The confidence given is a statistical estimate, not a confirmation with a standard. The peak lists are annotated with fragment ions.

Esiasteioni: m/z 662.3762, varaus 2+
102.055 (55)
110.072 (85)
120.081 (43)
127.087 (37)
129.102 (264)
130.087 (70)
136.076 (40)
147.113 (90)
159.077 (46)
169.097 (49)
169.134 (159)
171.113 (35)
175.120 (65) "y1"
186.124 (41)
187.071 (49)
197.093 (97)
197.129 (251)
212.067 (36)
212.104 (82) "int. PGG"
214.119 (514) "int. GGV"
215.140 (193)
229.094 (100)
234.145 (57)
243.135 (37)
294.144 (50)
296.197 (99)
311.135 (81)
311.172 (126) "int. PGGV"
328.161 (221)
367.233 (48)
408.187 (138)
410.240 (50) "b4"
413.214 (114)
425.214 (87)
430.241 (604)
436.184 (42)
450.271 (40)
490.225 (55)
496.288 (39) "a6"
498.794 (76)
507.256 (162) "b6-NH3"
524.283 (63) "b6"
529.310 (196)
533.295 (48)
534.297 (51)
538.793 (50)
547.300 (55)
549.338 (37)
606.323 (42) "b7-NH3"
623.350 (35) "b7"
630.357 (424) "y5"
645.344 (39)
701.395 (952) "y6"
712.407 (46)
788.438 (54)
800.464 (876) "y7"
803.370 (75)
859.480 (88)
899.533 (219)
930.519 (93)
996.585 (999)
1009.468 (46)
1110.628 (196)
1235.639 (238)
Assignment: QALPGGVAID(cam)IGR [30%]
Precursor neutral mass: 1322.738 Da

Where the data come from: Taxon: Burkholderia sp. H5.7(2011). Experimental condition: strain: SRS-46; genome: SAMN08567954; material: cells; treatment: untreated (no uranium); dose: 0 µM uranium; time: 1 day; medium: 4 M medium with 0.04% yeast extract. Proteolytic enzyme: trypsin. Measured on Q Exactive.